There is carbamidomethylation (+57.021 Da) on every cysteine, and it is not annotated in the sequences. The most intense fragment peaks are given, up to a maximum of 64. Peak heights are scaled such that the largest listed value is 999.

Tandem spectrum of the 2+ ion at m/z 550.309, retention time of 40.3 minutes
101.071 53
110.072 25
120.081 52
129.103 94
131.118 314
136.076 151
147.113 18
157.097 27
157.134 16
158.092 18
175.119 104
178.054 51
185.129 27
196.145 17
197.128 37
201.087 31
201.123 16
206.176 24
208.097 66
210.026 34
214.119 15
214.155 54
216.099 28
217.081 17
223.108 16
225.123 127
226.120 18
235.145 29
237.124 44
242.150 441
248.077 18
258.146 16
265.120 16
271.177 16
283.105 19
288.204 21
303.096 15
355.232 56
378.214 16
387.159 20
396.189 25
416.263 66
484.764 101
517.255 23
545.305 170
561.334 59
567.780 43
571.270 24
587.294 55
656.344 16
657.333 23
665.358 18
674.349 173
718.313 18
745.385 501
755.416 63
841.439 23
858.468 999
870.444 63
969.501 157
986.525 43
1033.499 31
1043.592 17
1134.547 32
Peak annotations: y1 +R (175.119), y2 +L (288.204), y3 +Q (416.263), y4 +E (545.305), y5 +E (674.349), y6 +A (745.385), y7 +L (858.468), y8 +Q (986.525), b2 +LQ (242.150), b3 +L (355.232), y1-NH3 (158.092), y2-NH3 (271.177), y5-H2O (656.344), y7-NH3 (841.439), y8-NH3 (969.501), y8-H2O++ (484.764), b2-NH3 (225.123), a2 (214.155), int(LA-CO) (157.134), int(LA) (185.129), int(AE) (201.087), Imm-Q (101.071)
Matches:
1. LQLAEEQLR	99%
Calculated monoisotopic mass: 1098.6033 Da
Bonds covered: 8 of 8
Observed mass: 1098.603 Da

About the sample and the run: Enzyme: trypsin. Acquisition details: instrument Q Exactive, fragmentation HCD.